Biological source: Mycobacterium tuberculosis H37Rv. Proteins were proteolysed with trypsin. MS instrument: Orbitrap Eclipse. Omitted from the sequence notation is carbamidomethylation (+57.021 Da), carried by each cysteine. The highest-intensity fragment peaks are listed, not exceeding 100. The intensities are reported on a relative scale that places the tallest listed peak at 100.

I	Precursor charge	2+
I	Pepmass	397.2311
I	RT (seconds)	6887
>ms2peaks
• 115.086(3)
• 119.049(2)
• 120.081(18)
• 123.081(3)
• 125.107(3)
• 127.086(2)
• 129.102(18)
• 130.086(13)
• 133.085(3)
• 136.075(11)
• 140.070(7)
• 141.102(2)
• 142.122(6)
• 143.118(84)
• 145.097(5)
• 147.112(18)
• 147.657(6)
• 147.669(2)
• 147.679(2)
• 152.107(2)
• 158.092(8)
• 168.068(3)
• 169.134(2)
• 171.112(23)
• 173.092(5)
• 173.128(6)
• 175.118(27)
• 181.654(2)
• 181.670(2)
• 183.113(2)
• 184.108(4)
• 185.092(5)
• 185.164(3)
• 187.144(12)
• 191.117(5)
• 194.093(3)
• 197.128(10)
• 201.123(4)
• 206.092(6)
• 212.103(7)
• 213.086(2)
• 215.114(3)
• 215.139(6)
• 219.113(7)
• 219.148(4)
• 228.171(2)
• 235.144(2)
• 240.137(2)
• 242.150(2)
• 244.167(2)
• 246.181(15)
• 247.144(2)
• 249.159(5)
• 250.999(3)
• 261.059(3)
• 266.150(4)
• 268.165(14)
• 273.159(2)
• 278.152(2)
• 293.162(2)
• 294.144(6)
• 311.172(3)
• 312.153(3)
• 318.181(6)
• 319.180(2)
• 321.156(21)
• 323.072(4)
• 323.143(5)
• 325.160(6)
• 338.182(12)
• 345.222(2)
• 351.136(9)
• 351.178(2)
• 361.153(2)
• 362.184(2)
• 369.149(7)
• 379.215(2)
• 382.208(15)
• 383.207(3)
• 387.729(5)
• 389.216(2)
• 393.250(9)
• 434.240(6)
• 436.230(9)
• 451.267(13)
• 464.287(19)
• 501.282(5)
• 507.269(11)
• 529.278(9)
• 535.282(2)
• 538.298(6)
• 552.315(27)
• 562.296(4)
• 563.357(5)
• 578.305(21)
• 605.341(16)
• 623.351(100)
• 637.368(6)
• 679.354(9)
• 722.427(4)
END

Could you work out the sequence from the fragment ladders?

Converting the precursor at m/z 397.2311 (2+) to neutral mass gives 792.448 Da.

Stepping through the y ions from the C-terminus, beginning from water plus a proton (19.018):
y1 175.118: +156.100 = R
y2 338.182: +163.064 = Y
y3 451.267: +113.085 = L/I
y4 552.315: +101.048 = T
y5 623.351: +71.036 = A
y6 722.427: +99.076 = V
The gap from the last y ion to the whole peptide (MH+) is 71.03, which corresponds to A

The b series goes from the N-terminus, and its starting value is a proton (1.007):
b2 171.112: +170.105 = a gap (could be A + V, or G + L/I, in either order)
b3 242.150: +71.038 = A

Assigned peptide AVATLYR, theoretical mass 792.449 Da. Caveat: nothing in these steps tells L from I.

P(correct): 99%
Annotated peaks:
623.351  y(5)
143.118  a(2)
175.118  y(1)
552.315  y(4)
171.112  b(2)
321.156  y(2)-NH3
605.341  y(5)-H2O
451.267  y(3)
338.182  y(2)
136.075  Y immonium
158.092  y(1)-NH3
434.240  y(3)-NH3
145.097  AT-CO internal
173.092  AT internal
722.427  y(6)
242.150  b(3)
Likely interfering peptide: LTAAGFGR/2 at m/z 396.72, with b(2) 215.139, y(4) 436.230, y(5) 507.269, y(6) 578.305, y(7) 679.354